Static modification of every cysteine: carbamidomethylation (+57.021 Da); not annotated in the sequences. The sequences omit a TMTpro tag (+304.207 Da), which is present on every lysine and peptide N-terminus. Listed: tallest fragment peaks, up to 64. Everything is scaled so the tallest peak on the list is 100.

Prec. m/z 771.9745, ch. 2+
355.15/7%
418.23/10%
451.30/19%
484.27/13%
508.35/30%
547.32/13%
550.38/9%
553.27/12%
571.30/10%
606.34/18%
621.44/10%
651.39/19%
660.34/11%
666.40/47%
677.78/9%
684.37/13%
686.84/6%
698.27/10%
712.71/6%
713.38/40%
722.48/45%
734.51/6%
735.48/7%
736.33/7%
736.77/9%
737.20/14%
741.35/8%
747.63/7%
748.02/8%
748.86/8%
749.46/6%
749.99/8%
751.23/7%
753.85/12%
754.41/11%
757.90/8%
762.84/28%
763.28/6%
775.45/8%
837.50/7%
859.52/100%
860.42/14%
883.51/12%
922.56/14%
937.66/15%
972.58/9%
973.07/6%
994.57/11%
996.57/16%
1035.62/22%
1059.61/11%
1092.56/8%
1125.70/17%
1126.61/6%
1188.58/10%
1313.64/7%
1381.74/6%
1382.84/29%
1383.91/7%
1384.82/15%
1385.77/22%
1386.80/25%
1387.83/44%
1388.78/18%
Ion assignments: 451.30 y1 +K; 508.35 y2 +G; 621.44 y3 +L; 883.51 y5 +DF; 996.57 y6 +L; 1125.70 y7 +E; 418.23 b1 +L; 547.32 b2 +E; 660.34 b3 +L; 775.45 b4 +D; 922.56 b5 +F; 1035.62 b6 +L; 1092.56 b7 +G; 762.84 precursor-H2O 2+; 1126.61 y7 isotope
Top hit: LELDFLGK
Est. probability: 99%
Elemental formula: C60[13C]14H121N11[15N]4O19
Error: +2.0 ppm
Backbone bonds with an ion: 7 of 7
Protein's organism: Streptomyces formicae
Order taken from the database: none

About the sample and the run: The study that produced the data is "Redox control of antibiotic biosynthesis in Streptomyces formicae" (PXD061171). Sample organism: Streptomyces formicae. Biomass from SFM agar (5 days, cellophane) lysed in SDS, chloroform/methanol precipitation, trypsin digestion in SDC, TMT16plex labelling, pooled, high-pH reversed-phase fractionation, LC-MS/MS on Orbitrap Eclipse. Sample conditions: material: whole-cell biomass; medium: SFM agar; time: 5 days growth. The digestion used trypsin. Setup: Orbitrap Eclipse, CID. MS2 resolution: low (0.5 m/z tolerance).